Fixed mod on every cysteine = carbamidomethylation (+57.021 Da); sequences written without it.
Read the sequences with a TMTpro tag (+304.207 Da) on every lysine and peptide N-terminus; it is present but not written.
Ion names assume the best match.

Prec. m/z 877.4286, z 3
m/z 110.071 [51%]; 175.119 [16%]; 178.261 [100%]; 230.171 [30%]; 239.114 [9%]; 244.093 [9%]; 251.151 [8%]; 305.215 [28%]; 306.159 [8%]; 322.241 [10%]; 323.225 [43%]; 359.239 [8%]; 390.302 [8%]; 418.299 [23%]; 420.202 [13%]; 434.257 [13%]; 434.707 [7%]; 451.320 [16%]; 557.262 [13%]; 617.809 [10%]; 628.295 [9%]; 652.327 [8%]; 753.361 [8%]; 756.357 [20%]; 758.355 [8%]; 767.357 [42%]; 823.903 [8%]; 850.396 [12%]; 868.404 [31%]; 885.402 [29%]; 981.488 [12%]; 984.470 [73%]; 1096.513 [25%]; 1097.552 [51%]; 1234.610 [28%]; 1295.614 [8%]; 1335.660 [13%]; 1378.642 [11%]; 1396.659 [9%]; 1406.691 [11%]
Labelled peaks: 984.47 = y8 | 110.07 = immonium H | 1097.55 = y9 | 767.36 = b4 | 868.40 = b5 | 885.40 = y7 | 305.22 = cleaved tag | 1234.61 = y10 | 1096.51 = b7 | 756.36 = y6 | 175.12 = y1 | 420.20 = y3 | 557.26 = y4 | 434.26 = b1 | 1335.66 = y11 | 850.40 = b5-18 | 981.49 = b6 | 1406.69 = y12 | 1378.64 = b10-18 | 617.81 = y10^2 | 628.30 = y5 | 1396.66 = b10 | 239.11 = int(TH) | 244.09 = int(DQ) | 652.33 = b3 | 251.15 = int(HL) | 306.16 = y2 | 823.90 = b12^2 | 758.36 = b11-18^2 | 1295.61 = b9
Potential peptides:
1. ESMDTIDQATHLVEQAHNMR (99%)
Modified residues: only the fixed ones | Formula: C102[13C]7H177N31[15N]2O38S2 | Backbone bonds with an ion: 18 of 19 | Protein: Laminin subunit alpha-4 (Lama4, P97927) | Location: 366-385 | Neutral mass: 2629.264 Da

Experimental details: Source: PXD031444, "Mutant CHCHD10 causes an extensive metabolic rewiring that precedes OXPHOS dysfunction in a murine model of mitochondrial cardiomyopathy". Organism: Mus musculus. Protease: trypsin. Spectra were acquired by HCD fragmentation; the instrument was Orbitrap Fusion Lumos.